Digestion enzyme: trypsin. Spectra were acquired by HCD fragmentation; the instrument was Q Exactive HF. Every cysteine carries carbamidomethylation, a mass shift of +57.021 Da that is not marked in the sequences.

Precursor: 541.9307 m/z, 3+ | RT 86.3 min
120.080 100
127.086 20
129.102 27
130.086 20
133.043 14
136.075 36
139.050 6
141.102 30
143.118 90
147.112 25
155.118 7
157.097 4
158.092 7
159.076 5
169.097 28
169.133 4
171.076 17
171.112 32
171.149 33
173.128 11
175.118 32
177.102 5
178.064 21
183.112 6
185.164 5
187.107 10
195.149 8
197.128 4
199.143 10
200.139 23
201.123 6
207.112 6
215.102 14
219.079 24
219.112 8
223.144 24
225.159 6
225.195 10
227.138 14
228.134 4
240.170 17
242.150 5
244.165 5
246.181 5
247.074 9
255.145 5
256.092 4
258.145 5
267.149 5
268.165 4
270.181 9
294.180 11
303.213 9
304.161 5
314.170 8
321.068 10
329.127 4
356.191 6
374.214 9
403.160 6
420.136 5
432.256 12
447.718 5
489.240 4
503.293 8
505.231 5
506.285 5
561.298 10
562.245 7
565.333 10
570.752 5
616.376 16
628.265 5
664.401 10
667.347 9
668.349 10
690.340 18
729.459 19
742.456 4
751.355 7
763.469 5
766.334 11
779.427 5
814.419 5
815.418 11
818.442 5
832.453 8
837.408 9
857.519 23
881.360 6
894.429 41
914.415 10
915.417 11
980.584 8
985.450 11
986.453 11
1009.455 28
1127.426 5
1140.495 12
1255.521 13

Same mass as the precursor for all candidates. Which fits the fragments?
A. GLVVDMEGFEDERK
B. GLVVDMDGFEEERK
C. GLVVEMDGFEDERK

Option B: GLVVDMDGFEEERK. The counts of b and y ions that match are 11 for A, 16 for B and 7 for C.

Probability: 90%
Marked peaks: imm(F) 120.080 | y1-H2O 129.102 | y1-NH3 130.086 | a2 143.118 | y1 147.112 | b2 171.112 | b3 270.181 | y2 303.213 | VVD internal 314.170 | y3 432.256 | y7²⁺ 447.718 | y8²⁺ 505.231 | y4 561.298 | y9²⁺ 570.752 | y10²⁺ 628.265 | y5 690.340 | y6 837.408 | y7 894.429 | y8 1009.455 | y9 1140.495 | y10 1255.521